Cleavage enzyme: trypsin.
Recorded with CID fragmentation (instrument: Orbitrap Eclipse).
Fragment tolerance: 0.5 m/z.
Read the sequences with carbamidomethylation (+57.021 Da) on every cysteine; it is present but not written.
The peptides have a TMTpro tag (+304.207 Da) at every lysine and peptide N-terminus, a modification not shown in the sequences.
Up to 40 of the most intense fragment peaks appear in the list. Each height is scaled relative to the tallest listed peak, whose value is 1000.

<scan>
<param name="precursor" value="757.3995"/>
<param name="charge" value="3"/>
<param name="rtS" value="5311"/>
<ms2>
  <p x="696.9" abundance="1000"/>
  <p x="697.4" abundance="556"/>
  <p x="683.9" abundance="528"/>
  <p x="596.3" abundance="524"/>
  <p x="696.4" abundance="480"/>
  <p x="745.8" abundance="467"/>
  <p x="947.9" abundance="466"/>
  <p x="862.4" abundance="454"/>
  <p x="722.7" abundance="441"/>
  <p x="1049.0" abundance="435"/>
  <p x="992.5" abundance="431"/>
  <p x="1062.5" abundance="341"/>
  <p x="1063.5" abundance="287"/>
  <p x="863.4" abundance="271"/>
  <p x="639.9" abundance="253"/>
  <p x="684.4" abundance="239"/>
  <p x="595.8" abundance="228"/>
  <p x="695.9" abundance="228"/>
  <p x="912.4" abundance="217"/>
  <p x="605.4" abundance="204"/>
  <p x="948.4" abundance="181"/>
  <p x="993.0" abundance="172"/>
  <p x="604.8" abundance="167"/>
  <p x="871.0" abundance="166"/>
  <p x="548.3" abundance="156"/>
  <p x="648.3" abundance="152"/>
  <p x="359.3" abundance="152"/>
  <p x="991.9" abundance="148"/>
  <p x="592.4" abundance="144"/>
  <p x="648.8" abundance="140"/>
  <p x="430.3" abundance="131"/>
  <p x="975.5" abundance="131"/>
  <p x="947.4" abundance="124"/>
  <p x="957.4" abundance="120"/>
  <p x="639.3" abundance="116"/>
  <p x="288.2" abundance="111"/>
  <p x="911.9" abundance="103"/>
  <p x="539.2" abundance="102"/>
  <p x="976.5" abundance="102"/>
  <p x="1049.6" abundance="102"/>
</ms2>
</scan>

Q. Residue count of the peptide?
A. Length: 18 residues.

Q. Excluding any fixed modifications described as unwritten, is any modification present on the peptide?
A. The answer is no.

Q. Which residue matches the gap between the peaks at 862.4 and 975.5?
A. The spacing comes out at 113.1. That corresponds to leucine or isoleucine (L/I), residue mass 113.1.

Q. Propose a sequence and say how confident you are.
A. STVWTDTLSLDDTTAALR 0.99

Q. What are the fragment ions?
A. y13(2+) = 696.9 | y8 = 862.4 | b17(2+) = 1049.0 | b16(2+) = 992.5 | y10 = 1062.5 | y10 iso1 = 1063.5 | y8 iso1 = 863.4 | b9(2+) = 648.3 | y3 = 359.3 | b3 = 592.4 | y4 = 430.3 | y9 = 975.5 | y12(2+) or b9-H2O(2+) = 639.3 | y2 = 288.2

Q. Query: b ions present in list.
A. b3, b9, b16 and b17.